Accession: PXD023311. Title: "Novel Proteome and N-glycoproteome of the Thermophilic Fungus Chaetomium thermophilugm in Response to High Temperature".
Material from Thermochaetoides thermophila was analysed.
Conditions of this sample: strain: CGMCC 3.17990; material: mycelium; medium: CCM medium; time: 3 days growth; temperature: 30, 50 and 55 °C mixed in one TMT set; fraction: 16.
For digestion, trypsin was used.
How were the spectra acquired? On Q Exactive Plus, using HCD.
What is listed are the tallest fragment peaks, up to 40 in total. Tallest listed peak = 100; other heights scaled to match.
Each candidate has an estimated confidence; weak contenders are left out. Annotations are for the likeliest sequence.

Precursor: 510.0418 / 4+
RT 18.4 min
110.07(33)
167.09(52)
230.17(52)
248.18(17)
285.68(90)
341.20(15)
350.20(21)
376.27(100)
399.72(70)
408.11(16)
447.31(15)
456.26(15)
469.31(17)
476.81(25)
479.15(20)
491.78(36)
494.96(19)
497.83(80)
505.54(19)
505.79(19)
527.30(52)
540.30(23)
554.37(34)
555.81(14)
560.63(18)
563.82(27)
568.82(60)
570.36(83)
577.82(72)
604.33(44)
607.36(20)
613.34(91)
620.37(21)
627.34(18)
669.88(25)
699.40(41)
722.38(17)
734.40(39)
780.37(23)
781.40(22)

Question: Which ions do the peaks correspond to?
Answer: y1 (376.27), y2 (570.36), y2^2+ (285.68), y3 (699.40), y3^2+ (350.20), y8^2+ (563.82), y9^2+ (620.37), b5^2+ (399.72), b6^2+ (456.26), b7^2+ (491.78), b8^2+ (527.30), b9^2+ (577.82), b10^2+ (613.34), b11^2+ (669.88), b12^2+ (734.40), y3-H2O^2+ (341.20), b5-NH3 (781.40), b9-H2O^2+ (568.82), b10-H2O^2+ (604.33), precursor-H2O^4+ (505.54), precursor-NH3^4+ (505.79), immonium H (110.07), cleaved tag (230.17)

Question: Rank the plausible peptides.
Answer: [TMT6plex]-RPAEDLAATALEH[Carbamidomethyl]K[TMT6plex]
Confidence: 90%

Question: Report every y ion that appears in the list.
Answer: y1, y2, y3, y8 and y9.

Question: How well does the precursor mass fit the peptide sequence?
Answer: Calculated m/z 510.0428 implies an error of -1.9 ppm.